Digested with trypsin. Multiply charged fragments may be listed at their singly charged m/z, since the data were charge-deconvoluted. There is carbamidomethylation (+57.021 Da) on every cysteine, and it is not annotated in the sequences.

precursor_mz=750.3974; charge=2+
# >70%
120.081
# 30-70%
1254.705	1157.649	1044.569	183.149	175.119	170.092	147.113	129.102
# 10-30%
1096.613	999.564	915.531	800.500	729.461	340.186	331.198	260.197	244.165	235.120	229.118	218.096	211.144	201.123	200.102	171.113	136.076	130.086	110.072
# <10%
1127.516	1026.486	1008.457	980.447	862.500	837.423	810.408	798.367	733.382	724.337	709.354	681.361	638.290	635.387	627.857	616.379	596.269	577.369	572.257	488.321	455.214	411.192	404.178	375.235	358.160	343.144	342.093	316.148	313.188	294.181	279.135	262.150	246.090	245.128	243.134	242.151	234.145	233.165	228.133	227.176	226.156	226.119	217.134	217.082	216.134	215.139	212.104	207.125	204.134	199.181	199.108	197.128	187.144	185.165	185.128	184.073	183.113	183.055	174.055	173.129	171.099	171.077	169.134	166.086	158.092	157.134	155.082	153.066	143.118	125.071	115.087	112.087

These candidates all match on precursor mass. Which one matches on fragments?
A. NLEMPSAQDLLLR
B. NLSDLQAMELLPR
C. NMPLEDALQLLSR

Option C: NMPLEDALQLLSR.

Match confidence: 0.99
Assignments: 175.119 (y1), 262.150 (y2), 375.235 (y3), 488.321 (y4), 616.379 (y5), 729.461 (y6), 800.500 (y7), 915.531 (y8), 1044.569 (y9), 1157.649 (y10), 1254.705 (y11), 627.857 (y11²⁺), 246.090 (b2), 343.144 (b3), 158.092 (y1-NH3), 245.128 (y2-NH3), 218.096 (a2), 313.188 (internal ALQ), 340.186 (internal PLE), 358.160 (internal LED), 455.214 (internal PLED), 112.087 (imm R-NH3)